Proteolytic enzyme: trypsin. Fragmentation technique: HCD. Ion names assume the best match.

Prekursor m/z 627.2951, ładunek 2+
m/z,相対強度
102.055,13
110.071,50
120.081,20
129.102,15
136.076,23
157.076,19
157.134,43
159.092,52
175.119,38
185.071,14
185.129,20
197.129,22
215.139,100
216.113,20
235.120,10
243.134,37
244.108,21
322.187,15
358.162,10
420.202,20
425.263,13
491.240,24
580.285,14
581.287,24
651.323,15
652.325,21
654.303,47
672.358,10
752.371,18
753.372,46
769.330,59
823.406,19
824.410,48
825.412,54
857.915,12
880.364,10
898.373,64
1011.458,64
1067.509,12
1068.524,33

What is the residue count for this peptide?
The peptide has 11 residues.

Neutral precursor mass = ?
The calculation (m/z − 1.00728) × 2 returns 1252.576 Da.

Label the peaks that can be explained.
mz,ion
102.055,a1
136.076,immonium Y
175.119,y1
215.139,a2
243.134,b2
358.162,internal LED
420.202,y4
491.240,y5
654.303,y6
769.330,y7
880.364,y8-H2O
898.373,y8
1011.458,y9

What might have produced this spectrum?
EILEDYAGGMR - firm, 99%

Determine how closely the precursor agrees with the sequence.
The computed m/z is 627.2952; the error is therefore -0.1 ppm.